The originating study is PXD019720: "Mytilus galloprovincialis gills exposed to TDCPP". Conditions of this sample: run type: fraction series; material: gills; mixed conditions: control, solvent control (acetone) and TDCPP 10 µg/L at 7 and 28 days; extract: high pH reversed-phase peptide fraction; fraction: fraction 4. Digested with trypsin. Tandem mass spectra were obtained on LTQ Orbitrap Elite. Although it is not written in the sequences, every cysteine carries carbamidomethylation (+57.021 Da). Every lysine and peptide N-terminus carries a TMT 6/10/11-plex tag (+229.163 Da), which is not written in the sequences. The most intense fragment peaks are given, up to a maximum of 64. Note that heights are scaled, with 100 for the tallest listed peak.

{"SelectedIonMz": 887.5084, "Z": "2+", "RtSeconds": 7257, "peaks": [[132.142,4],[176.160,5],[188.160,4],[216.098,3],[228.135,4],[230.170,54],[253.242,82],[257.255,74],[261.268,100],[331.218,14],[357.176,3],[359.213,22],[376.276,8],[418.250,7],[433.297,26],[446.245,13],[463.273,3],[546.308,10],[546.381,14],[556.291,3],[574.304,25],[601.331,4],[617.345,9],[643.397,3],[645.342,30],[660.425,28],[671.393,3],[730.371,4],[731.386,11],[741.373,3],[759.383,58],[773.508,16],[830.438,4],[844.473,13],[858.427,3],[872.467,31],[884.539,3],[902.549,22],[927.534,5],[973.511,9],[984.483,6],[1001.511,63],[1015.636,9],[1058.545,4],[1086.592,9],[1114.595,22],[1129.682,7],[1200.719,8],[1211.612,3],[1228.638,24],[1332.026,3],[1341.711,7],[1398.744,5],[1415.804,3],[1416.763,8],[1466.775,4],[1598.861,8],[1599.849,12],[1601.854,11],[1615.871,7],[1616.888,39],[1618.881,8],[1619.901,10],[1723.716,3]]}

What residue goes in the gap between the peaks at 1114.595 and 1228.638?
Gap 114.043: asparagine (N), residue mass 114.043.

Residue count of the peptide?
Its length is 12 residues.

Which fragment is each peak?
ion	m/z
int. SQ	216.10
int. NI	228.14
tag ion	230.17
a1	331.22
int. NIE	357.18
b1	359.21
y1	376.28
a2	418.25
y2	433.30
b2	446.25
a3	546.31
y3	546.38
b3-18	556.29
b3	574.30
a4	617.35
y4-17	643.40
b4	645.34
y4	660.43
a5	731.39
b5-18	741.37
b5	759.38
y5	773.51
a6	844.47
b6	872.47
y6-18	884.54
y6	902.55
a7	973.51
b7-17	984.48
b7	1001.51
y7	1015.64
b8	1114.60
y8	1129.68
y9	1200.72
b9-17	1211.61
b9	1228.64
b10	1341.71
b11	1398.74
y11	1415.80

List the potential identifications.
ESQANIEINLGK
Confidence: secure, 99%

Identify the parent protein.
Uncharacterized protein (MGAL_10B029100, A0A8B6DM52), residues 232 to 243.

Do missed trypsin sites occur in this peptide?
No.

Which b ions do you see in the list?
b1, b2, b3, b4, b5, b6, b7, b8, b9, b10 and b11.